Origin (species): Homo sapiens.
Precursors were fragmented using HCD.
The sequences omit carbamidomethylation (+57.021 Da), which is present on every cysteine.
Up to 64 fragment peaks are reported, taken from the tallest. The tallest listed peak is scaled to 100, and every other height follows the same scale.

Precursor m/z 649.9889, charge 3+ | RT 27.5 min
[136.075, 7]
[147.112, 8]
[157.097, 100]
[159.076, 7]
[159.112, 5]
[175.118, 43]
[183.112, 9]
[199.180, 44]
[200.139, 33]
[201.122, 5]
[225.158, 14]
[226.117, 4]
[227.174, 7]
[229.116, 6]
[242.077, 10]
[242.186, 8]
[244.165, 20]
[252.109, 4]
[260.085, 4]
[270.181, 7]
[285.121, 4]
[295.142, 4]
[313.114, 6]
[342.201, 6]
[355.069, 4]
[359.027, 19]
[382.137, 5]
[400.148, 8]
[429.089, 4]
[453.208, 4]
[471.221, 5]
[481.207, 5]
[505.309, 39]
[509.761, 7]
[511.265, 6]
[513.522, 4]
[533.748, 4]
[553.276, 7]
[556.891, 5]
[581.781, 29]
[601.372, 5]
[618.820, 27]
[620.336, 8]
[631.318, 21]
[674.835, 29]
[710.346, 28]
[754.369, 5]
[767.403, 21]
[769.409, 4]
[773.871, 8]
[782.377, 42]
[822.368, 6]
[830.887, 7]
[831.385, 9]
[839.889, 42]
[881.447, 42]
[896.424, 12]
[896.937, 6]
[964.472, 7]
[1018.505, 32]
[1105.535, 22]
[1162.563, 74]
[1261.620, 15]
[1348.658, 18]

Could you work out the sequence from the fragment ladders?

At charge 3+, a precursor m/z of 649.9889 gives a neutral mass of 1946.945 Da.

Reading from the C-terminal end, the y series starts at water plus a proton (19.018):
y1 175.118: +156.100 = R
y? 505.309: +330.191 = a gap (residues unknown)
y? 620.336: +115.027 = D
y? 767.403: +147.067 = F
y? 881.447: +114.044 = N
y? 1018.505: +137.058 = H
y? 1105.535: +87.030 = S
y? 1162.563: +57.028 = G
y? 1261.620: +99.057 = V
y? 1348.658: +87.038 = S
MH+ exceeds the last y ion by 599.29, corresponding to a gap (residues unknown)

b-ion series, N-terminus onward, starting at 1.007 (a proton):
b? 157.097: +156.090 = a gap that fits R, or G + V (order open)
b? 270.181: +113.084 = L/I

Between the cleavages of b 270.181 and y 1348.658, by the precursor mass: 330.12 = a gap (residues unknown)

From these steps alone: {156.090}L{330.12}SVGSHNFD{330.191}R. L = Leu or Ile.

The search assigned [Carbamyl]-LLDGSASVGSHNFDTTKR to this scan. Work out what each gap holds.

Gap 156.090 -> [Carbamyl]-L (156.090)
Gap 330.12 -> DGSA (330.118)
Gap 330.191 -> TTK (330.190)
The peptide's calculated mass is 1946.945 Da.

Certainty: secure, 99%
Fragment annotation: 175.118 is y1 | 505.309 is y4 | 620.336 is y5 | 767.403 is y6 | 881.447 is y7 | 1018.505 is y8 | 509.761 is y8++ | 1105.535 is y9 | 553.276 is y9++ | 1162.563 is y10 | 581.781 is y10++ | 1261.620 is y11 | 631.318 is y11++ | 1348.658 is y12 | 674.835 is y12++ | 710.346 is y13++ | 782.377 is y15++ | 839.889 is y16++ | 896.424 is y17++ | 157.097 is b1 | 270.181 is b2 | 773.871 is y15-NH3++ | 830.887 is y16-H2O++ | 831.385 is y16-NH3++ | 242.186 is a2 | 159.076 is internal SA | 201.122 is internal LD-CO | 229.116 is internal LD | 242.077 is internal DGS-H2O | 252.109 is internal HN | 260.085 is internal DGS